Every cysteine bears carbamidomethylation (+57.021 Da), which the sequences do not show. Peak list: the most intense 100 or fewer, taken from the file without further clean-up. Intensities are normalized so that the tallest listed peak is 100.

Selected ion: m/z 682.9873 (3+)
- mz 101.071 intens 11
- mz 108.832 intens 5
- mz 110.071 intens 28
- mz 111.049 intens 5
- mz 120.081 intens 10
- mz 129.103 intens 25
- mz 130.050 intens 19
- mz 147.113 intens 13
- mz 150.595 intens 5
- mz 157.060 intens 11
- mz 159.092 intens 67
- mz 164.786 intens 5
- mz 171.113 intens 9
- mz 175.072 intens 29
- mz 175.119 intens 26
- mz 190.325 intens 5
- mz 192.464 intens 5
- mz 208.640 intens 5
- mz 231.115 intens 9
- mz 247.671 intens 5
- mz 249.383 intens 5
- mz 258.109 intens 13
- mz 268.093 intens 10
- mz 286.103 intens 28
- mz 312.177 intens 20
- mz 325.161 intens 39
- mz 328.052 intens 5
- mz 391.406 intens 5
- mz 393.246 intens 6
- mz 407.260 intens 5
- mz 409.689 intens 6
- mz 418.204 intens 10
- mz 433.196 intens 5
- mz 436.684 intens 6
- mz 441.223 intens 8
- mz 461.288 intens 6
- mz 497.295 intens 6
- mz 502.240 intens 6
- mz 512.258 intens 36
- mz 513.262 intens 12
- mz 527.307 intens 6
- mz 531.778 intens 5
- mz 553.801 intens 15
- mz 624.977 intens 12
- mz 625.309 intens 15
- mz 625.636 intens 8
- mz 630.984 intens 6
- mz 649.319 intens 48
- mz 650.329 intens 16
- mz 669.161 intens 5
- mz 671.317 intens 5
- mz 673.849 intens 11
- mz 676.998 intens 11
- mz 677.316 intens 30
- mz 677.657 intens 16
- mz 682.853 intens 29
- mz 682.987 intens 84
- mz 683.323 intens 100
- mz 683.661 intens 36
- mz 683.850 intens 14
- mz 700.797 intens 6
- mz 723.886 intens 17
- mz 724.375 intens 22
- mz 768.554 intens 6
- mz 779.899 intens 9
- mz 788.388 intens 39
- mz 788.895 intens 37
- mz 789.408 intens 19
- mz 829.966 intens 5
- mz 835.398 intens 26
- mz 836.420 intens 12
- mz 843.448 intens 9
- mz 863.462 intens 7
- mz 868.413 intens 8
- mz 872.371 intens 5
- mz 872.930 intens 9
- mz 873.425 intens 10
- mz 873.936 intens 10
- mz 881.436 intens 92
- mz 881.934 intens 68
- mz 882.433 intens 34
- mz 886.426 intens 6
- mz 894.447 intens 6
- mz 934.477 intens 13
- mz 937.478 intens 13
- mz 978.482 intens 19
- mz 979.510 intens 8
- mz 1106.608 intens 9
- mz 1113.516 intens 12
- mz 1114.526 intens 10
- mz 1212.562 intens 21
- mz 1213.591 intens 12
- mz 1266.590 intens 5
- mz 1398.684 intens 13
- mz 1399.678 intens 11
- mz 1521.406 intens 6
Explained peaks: 175.119 (y(1)), 312.177 (y(2)), 441.223 (y(3)), 512.258 (y(4)), 649.319 (y(5)), 325.161 (y(5)++), 835.398 (y(6)), 418.204 (y(6)++), 934.477 (y(7)), 723.886 (y(11)++), 788.388 (y(12)++), 881.436 (y(13)++), 286.103 (b(2)), 872.371 (b(6)), 436.684 (b(6)++), 1113.516 (b(8)), 1212.562 (b(9)), 868.413 (b(13)++), 409.689 (y(6)-NH3++), 872.930 (y(13)-NH3++), 268.093 (b(2)-H2O), 130.050 (a(1)), 258.109 (a(2)), 676.998 (parent-H2O+++), 677.316 (parent-NH3+++), 682.987 (parent+++), 101.071 (imm(Q)), 110.071 (imm(H)), 159.092 (imm(W)), 513.262 (y(4) iso1), 683.323 (parent+++ iso1), 683.661 (parent+++ iso2), 788.895 (y(12)++ iso1), 873.425 (y(13)-NH3++ iso1), 881.934 (y(13)++ iso1), 882.433 (y(13)++ iso2), 1114.526 (b(8) iso1)
Possible identities:
* [+42.0106]-DQWEDRIQVWHAEHR (confidence 99%)
PTMs: acetylation on the N-terminus
Chemical formula: C90H127N29O27
Calculated monoisotopic mass: 2045.9456 Da
Bonds covered: 11 of 14
Taxon: Homo sapiens
Residues the ladder does not order: D1-Q2, D5-R6, I7-Q8

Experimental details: The analysed material came from Homo sapiens. The digesting enzyme was trypsin. MS2 fragmentation method: HCD.